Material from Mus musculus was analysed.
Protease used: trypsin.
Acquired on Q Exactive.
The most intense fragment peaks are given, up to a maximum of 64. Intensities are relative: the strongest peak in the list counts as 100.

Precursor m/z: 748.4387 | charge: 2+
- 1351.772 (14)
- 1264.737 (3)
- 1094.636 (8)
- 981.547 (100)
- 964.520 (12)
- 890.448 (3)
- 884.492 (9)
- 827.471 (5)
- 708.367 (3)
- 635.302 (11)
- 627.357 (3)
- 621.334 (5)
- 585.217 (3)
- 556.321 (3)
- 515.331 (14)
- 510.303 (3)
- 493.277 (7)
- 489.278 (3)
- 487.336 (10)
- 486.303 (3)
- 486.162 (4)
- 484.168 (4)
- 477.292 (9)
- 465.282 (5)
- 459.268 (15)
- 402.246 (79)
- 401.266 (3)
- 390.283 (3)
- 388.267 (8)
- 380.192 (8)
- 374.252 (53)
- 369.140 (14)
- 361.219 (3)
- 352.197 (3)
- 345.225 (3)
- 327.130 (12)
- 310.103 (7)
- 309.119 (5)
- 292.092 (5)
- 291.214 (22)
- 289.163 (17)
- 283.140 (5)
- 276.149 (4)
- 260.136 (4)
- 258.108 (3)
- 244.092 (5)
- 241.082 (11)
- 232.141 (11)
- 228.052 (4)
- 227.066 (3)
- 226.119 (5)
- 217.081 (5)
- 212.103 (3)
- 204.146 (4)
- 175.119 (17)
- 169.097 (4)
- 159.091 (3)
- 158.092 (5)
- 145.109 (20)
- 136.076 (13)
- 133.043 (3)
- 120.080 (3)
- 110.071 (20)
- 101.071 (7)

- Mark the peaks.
  y1 = 175.119; y3 = 361.219; y4 = 489.278; y7 = 827.471; y8 = 884.492; y9 = 981.547; y10 = 1094.636; y12 = 1264.737; b1 = 232.141; b2 = 289.163; b3 = 402.246; b4 = 515.331; y1-NH3 = 158.092; y9-NH3 = 964.520; a1 = 204.146; a3 = 374.252; a4 = 487.336; internal PQ = 226.119; internal GPQ = 283.140; internal PGPQ = 380.192; internal PGPQL = 493.277; internal PGPQLQ = 621.334; Q immonium = 101.071; whole tag = 145.109

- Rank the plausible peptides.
  [+144.1021]-SGLIPGPQLQSVR (99%)

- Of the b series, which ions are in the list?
  b1, b2, b3 and b4.

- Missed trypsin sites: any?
  There are none.

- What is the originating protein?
  SPATA31 subfamily H member 1 (Spata31h1, A0A1W2P6U8), residues 1151 to 1163.

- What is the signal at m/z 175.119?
  The annotation at m/z 175.119 is y1, which stands for the last residue (R), charge 1+.